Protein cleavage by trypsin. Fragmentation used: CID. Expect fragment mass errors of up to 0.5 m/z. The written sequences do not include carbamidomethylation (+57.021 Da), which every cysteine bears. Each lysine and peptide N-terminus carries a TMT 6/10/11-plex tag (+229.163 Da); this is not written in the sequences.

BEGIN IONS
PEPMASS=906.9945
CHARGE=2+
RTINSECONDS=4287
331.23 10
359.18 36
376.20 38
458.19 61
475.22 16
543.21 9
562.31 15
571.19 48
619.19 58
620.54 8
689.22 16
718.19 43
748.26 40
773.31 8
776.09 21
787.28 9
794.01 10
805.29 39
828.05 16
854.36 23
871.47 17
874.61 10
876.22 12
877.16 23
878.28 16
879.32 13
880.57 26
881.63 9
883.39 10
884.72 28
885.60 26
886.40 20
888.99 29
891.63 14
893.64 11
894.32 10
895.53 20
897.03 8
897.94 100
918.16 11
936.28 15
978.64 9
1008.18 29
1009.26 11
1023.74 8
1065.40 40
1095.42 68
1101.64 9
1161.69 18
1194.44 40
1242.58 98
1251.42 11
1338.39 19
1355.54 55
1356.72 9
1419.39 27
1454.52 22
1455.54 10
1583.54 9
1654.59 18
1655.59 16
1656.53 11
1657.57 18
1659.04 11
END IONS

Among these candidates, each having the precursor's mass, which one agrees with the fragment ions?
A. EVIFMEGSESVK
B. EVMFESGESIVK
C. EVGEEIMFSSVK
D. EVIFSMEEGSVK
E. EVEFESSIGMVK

Choose D, EVIFSMEEGSVK.

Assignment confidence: almost certain, 99%
Fragment matches: 331.23 [a1], 359.18 [b1], 376.20 [y1], 458.19 [b2], 475.22 [y2], 543.21 [a3], 562.31 [y3], 571.19 [b3], 619.19 [y4], 718.19 [b4], 748.26 [y5], 787.28 [b5-H2O], 805.29 [b5], 877.16 [y6], 897.94 [p-H2O²⁺], 936.28 [b6], 1008.18 [y7], 1009.26 [y7 isotope], 1065.40 [b7], 1095.42 [y8], 1194.44 [b8], 1242.58 [y9], 1251.42 [b9], 1338.39 [b10], 1355.54 [y10], 1356.72 [y10 isotope], 1454.52 [y11], 1455.54 [y11 isotope]